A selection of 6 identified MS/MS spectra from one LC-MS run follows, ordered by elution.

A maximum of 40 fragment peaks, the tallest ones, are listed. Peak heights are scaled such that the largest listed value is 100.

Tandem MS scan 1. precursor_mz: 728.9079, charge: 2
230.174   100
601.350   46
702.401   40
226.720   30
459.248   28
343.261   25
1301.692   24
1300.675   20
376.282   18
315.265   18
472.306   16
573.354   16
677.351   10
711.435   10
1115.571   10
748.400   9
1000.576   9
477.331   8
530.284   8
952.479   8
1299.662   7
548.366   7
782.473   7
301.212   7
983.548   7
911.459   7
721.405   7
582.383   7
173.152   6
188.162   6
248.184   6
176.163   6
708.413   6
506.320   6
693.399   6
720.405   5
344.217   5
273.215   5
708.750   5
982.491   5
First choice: [TMT6plex]-LYGEMEEK[TMT6plex]
Confidence in the match: 0.99
Assigned peaks: y1+ at 376.282 | b1+ at 343.261 | b2+ at 506.320 | b6+ at 952.479 | y4-NH3+ at 748.400 | a1+ at 315.265 | precursor-NH3++ at 720.405 | cleaved tag at 230.174

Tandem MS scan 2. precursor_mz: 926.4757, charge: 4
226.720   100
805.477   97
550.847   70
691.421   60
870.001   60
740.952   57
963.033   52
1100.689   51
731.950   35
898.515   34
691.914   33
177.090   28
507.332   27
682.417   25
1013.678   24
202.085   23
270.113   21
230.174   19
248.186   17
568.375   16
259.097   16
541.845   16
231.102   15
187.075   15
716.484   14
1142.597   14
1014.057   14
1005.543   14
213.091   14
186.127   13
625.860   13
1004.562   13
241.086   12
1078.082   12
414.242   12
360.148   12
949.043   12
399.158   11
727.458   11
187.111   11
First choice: [TMT6plex]-EK[TMT6plex]PTVSPPSVEEGETEEASLESNEVLSNVSA
Confidence in the match: 0.90
Assigned peaks: y2+ at 177.090 | b2+ at 716.484 | b5++ at 507.332 | b6+ at 1100.689 | b6++ at 550.847 | b9++ at 691.421 | b10++ at 740.952 | b11++ at 805.477 | b12++ at 870.001 | b13++ at 898.515 | b14++ at 963.033 | b16++ at 1078.082 | b17++ at 1142.597 | b6-H2O++ at 541.845 | b9-H2O++ at 682.417 | b10-H2O++ at 731.950 | b15-H2O++ at 1004.562 | internal-EG at 187.075 | internal-VS at 187.111 | internal-SN at 202.085 | internal-ET-H2O at 213.091 | internal-ET at 231.102 | internal-EE-H2O at 241.086 | internal-EE at 259.097 | internal-ETE at 360.148 | internal-VLSN at 414.242 | cleaved tag at 230.174 | b9++ isotope at 691.914

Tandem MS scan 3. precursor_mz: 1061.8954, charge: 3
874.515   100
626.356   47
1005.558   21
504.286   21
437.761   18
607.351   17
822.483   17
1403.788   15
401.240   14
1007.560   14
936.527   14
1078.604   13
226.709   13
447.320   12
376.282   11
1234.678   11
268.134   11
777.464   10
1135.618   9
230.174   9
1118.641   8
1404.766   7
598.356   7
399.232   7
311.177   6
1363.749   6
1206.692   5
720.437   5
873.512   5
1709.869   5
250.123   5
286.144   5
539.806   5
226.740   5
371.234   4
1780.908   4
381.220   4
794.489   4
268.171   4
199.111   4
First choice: [TMT6plex]-GNPQPVNAAGVESGSDAPTSLMPGLC[Carbamidomethyl]AK[TMT6plex]
Confidence in the match: 0.99
Assigned peaks: y1+ at 376.282 | y2+ at 447.320 | y3+ at 607.351 | y4+ at 720.437 | y5+ at 777.464 | y6+ at 874.515 | y6++ at 437.761 | y7+ at 1005.558 | y8+ at 1118.641 | y11+ at 1403.788 | b2+ at 401.240 | b4+ at 626.356 | b6+ at 822.483 | b7+ at 936.527 | b8+ at 1007.560 | b9+ at 1078.604 | b10+ at 1135.618 | b11+ at 1234.678 | b12+ at 1363.749 | b16+ at 1709.869 | b17+ at 1780.908 | a4+ at 598.356 | a6+ at 794.489 | a11+ at 1206.692 | internal-PT at 199.111 | internal-GVE-H2O at 268.134 | internal-PGL at 268.171 | internal-GVE at 286.144 | internal-PVN at 311.177 | internal-PTSL at 399.232 | cleaved tag at 230.174

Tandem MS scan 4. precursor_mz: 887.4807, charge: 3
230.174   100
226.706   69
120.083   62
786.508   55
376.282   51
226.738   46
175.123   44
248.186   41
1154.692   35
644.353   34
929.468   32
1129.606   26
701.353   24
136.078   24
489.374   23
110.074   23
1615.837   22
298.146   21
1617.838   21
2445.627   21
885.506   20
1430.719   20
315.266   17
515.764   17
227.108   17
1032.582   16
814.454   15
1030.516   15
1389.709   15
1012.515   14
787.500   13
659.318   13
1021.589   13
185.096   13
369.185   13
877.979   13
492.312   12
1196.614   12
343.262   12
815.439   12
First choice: [TMT6plex]-NGGGEGLDTFETVPEAAPAELK[TMT6plex]
Confidence in the match: 0.90
Assigned peaks: y1+ at 376.282 | y2+ at 489.374 | y5+ at 786.508 | y9+ at 1154.692 | b6+ at 701.353 | b7+ at 814.454 | b8+ at 929.468 | b9+ at 1030.516 | b9-H2O+ at 1012.515 | internal-PEA at 298.146 | internal-PEAA at 369.185 | Imm-F at 120.083 | cleaved tag at 230.174 | y5+ isotope at 787.500

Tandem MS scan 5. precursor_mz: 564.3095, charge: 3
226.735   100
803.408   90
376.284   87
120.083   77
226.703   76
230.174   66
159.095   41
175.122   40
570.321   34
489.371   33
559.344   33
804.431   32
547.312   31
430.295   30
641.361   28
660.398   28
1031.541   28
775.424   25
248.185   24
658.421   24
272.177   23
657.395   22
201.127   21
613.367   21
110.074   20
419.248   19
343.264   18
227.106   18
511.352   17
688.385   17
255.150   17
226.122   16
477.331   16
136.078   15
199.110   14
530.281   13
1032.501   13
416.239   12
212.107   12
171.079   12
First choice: [TMT6plex]-SIEEDLDLQFPR
Confidence in the match: 0.99
Assigned peaks: y1+ at 175.122 | y2+ at 272.177 | y3+ at 419.248 | y4+ at 547.312 | y5+ at 660.398 | y6+ at 775.424 | b2+ at 430.295 | b3+ at 559.344 | b4+ at 688.385 | b5+ at 803.408 | b7+ at 1031.541 | y2-NH3+ at 255.150 | y4-NH3+ at 530.281 | Imm-F at 120.083 | cleaved tag at 230.174

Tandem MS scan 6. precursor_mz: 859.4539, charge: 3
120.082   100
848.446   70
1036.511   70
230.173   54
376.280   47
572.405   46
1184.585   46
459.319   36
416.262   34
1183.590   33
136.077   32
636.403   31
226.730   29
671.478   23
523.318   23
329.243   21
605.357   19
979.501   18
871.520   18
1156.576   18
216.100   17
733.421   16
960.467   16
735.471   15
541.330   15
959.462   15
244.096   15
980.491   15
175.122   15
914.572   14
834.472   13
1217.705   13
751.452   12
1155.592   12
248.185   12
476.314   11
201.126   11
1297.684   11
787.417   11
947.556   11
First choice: [TMT6plex]-VFEQDMGFLSSQNEVLM[Oxidation]K[TMT6plex]
Confidence in the match: 0.99
Assigned peaks: y1+ at 376.280 | y2+ at 523.318 | y3+ at 636.403 | y4+ at 735.471 | b1+ at 329.243 | b2+ at 476.314 | b3+ at 605.357 | b4+ at 733.421 | b5+ at 848.446 | b7+ at 1036.511 | b8+ at 1183.590 | y2-CH4SO+ at 459.319 | y3-CH4SO+ at 572.405 | y4-CH4SO+ at 671.478 | y6-CH4SO+ at 914.572 | a8+ at 1155.592 | internal-LS at 201.126 | internal-SQ at 216.100 | internal-QD at 244.096 | Imm-F at 120.082 | cleaved tag at 230.173 | b8+ isotope at 1184.585

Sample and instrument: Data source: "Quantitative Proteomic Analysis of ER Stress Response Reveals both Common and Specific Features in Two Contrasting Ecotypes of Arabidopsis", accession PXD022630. This one is from Arabidopsis thaliana. Recorded for this sample: material: whole seedlings. Digestion enzyme: trypsin. Peptides were fragmented with HCD and the spectra were recorded on Q Exactive.